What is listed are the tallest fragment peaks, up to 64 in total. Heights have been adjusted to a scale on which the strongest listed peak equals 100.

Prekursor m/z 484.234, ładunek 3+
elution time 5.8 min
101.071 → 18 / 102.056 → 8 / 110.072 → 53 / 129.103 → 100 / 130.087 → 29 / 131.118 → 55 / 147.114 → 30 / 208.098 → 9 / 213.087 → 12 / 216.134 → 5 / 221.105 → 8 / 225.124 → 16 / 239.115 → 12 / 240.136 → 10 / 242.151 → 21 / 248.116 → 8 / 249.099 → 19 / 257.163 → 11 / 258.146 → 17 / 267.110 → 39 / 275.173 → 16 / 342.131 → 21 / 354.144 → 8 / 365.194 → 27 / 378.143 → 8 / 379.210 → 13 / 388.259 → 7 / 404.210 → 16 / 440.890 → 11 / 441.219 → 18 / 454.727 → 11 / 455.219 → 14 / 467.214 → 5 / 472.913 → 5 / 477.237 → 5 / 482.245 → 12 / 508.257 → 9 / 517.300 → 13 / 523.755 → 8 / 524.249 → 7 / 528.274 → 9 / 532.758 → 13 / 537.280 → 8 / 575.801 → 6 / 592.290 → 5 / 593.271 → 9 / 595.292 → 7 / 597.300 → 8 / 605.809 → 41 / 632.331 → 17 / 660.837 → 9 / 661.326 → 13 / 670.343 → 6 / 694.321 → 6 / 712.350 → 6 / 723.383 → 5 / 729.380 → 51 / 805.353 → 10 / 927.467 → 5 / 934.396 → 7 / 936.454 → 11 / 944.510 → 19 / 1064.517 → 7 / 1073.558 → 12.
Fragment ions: 101.071: imm(Q); 102.056: imm(E); 110.072: imm(H); 213.087: a2; 365.194: y5²⁺; 378.143: b3; 404.210: y9³⁺; 524.249: int(EHEK); 528.274: y8-H2O²⁺; 537.280: y8²⁺; 597.300: y9-NH3²⁺; 605.809: y9²⁺; 661.326: y10-H2O²⁺; 712.350: y5-NH3; 729.380: y5; 944.510: y7; 1073.558: y8
Plausible peptides:
1) [Gln->pyro-Glu]-QEHEKSIMYFR (85%)
Chemical formula: C65H95N17O19S; Matched intensity: 31%; Backbone bonds with an ion: 4 of 10; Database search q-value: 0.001; Source protein: Anaphase-promoting complex subunit CDC23 (CDC23, P16522); Protein positions: 411-421; Taxon: Saccharomyces cerevisiae; Observed mass: 1449.680 Da

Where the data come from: The origin of the sample is Saccharomyces cerevisiae. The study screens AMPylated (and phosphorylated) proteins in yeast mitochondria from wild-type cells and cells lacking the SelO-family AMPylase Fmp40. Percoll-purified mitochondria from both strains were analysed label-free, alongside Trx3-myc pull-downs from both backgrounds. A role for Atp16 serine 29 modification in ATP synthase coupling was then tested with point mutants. Conditions of this sample: material: mitochondria; genotype: fmp40 deletion; method: Orbitrap Exploris 480, DDA positive mode. The peptides result from digestion with trypsin. The fragments were produced by HCD.